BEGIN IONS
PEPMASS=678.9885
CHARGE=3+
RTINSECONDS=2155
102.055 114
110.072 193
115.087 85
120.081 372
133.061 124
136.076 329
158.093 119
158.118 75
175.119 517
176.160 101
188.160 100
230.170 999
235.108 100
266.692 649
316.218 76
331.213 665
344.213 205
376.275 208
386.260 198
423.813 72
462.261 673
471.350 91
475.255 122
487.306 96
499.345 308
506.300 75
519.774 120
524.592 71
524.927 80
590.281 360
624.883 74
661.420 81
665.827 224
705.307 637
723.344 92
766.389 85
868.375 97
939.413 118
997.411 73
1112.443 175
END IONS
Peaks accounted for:
m/z 175.12: y1+
m/z 266.69: y2++
m/z 661.42: y3+
m/z 331.21: y3++
m/z 462.26: y5++
m/z 519.77: y6++
m/z 665.83: y8++
m/z 723.34: y9++
m/z 344.21: b1+
m/z 475.26: b2+
m/z 590.28: b3+
m/z 705.31: b4+
m/z 868.38: b5+
m/z 997.41: b6+
m/z 1112.44: b7+
m/z 158.09: y1-NH3+
m/z 316.22: a1+
m/z 487.31: int EK[TMT6plex]
m/z 102.06: immonium E
m/z 120.08: immonium F
m/z 136.08: immonium Y
m/z 230.17: cleaved tag
Proposed peptide: [TMT6plex]-NMDDYEDFDEK[TMT6plex]R
ID confidence: 99%
Could also be: -
Theoretical neutral mass: 2033.9406 Da
Explained intensity: 76%
Source protein: G-protein coupled receptor-associated protein LMBRD2 (Lmbrd2, Q8C561)
Species: Mus musculus
Observed mass: 2033.944 Da
Order taken from the database: F8-D9

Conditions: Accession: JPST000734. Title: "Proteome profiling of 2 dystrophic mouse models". Organism(s): Mus musculus. Sample conditions: strain: C57BL/6 background; material: tibialis anterior muscle; health: mixed: healthy and Duchenne muscular dystrophy models; time: 80 weeks of age; multiplexed genotypes: wild type, mdx, mdx52 (3 mice each); fraction: IEF fraction 17. Proteins were cut into peptides with trypsin. Instrument = Q Exactive; fragmentation = HCD.